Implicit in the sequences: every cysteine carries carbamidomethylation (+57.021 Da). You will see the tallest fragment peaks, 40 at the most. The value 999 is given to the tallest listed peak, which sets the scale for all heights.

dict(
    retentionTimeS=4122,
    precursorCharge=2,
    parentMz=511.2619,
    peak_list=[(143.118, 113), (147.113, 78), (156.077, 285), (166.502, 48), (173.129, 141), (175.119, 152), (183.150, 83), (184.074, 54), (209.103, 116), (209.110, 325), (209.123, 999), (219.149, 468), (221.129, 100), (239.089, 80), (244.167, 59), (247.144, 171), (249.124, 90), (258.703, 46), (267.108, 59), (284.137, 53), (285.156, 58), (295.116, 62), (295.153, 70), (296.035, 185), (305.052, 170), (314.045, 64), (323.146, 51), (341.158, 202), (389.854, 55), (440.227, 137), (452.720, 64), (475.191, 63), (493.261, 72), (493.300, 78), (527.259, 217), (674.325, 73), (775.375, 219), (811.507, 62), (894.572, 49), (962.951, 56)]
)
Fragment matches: y1 (156.08), a2 (219.15), b2 (247.14), y2-NH3 (267.11), y2 (284.14), internal VGQ (285.16), y3-H2O (323.15), y3 (341.16), y4 (440.23), y8-H2O++ (452.72), y5 (527.26), y6 (674.33), y7 (775.38)
Proposed peptide: VFTFSVGQH (very high, 99%)
Molecular formula: C48H68N12O13
Calculated mass: 1020.5029 Da
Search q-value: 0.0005
Observed mass: 1020.509 Da

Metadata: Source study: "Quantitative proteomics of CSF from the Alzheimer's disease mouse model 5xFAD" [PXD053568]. Taxonomy: Mus musculus. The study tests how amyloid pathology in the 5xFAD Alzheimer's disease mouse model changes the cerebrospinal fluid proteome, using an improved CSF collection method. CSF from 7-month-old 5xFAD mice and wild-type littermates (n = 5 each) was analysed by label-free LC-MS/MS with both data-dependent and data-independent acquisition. Conditions of this sample: material: cerebrospinal fluid. Enzyme used for proteolysis: trypsin. Acquisition: HCD on Q Exactive HF.